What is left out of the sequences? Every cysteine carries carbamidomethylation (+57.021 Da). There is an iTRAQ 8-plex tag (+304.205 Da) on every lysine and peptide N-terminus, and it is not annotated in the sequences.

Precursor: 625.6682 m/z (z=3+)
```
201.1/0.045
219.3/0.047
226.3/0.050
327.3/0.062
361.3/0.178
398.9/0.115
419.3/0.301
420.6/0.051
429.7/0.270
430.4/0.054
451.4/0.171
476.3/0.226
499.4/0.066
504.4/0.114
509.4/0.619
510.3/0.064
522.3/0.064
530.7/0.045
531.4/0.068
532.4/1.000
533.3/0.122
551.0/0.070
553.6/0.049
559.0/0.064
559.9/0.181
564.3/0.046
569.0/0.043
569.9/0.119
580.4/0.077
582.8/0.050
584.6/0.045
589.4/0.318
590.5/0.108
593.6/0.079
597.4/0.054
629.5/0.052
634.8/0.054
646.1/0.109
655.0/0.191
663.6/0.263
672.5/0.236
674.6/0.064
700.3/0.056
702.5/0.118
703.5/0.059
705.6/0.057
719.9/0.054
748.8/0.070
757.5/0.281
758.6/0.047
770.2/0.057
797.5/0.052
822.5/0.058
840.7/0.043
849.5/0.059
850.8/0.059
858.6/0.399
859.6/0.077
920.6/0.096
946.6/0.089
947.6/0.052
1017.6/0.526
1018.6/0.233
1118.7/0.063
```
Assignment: NLPQTPW(diox)IIDGER
Estimated probability: 0.90
Could also be: n/a
Modifications: dioxidation on W7; Calculated monoisotopic mass: 1873.9841 Da; Mass error: -0.7 ppm; Backbone bonds with an ion: 10 of 12; Neutral mass: 1873.983 Da
Fragment annotation: b2 = 532.4, y8(2+) = 509.4, y8 = 1017.6, b5 = 858.6, y5 = 589.4, b1 = 419.3, b4 = 757.5, y11-18(2+) = 663.6, y11(2+) = 672.5, y8 13C = 1018.6, y4 = 476.3, y9(2+) = 559.9, y3 = 361.3, b2 13C = 533.3, y6 = 702.5, a2 = 504.4, y5 13C = 590.5, y7 = 920.6, b5 13C = 859.6, y9 = 1118.7, y6 13C = 703.5, b3 = 629.5, b4 13C = 758.6

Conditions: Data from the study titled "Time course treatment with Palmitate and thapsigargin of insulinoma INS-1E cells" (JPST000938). The sample analysed here came from Rattus rattus. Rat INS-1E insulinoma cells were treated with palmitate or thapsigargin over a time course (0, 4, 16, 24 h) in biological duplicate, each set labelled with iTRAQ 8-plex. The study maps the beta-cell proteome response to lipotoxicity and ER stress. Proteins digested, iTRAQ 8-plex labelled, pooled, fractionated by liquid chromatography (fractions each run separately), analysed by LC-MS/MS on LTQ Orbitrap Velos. The sample: material: INS-1E insulinoma cells; strain: INS-1E. The proteins had been digested by trypsin. Fragmentation by CID; spectra measured on LTQ Orbitrap Velos. Fragment m/z values are accurate only to about 0.5.